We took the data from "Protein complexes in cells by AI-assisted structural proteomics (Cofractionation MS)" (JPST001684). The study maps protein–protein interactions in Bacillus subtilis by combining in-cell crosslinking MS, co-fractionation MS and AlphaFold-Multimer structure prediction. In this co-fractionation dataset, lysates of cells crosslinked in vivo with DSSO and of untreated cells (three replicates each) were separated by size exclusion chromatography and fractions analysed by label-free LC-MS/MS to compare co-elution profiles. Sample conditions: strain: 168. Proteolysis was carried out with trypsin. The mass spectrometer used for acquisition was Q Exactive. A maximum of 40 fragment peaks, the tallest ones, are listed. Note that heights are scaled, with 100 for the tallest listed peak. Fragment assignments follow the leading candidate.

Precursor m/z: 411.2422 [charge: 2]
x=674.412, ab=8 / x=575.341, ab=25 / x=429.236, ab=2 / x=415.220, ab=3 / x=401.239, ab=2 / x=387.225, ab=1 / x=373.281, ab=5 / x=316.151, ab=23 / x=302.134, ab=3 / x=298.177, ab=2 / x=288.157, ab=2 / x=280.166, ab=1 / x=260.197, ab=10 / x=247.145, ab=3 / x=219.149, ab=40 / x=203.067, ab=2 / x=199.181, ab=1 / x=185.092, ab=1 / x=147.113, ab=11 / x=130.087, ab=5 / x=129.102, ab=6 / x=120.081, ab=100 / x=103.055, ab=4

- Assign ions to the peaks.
  147.113 y1; 260.197 y2; 373.281 y3; 575.341 y5; 674.412 y6; 247.145 b2; 129.102 y1-H2O; 130.087 y1-NH3; 219.149 a2; 203.067 int SD; 302.134 int VSD; 316.151 int SDL; 415.220 int VSDL; 429.236 int SDLI; 120.081 F immonium

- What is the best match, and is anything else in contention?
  {"FVSDLIK": "high"}

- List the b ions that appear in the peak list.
  b2.

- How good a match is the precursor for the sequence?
  m/z (calc) = 411.2420; error = +0.5 ppm.

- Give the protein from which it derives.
  Polyamine aminopropyltransferase (speE, P70998), residues 270 to 276.

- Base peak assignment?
  That peak, m/z 120.081, is F immonium: the immonium ion of phenylalanine.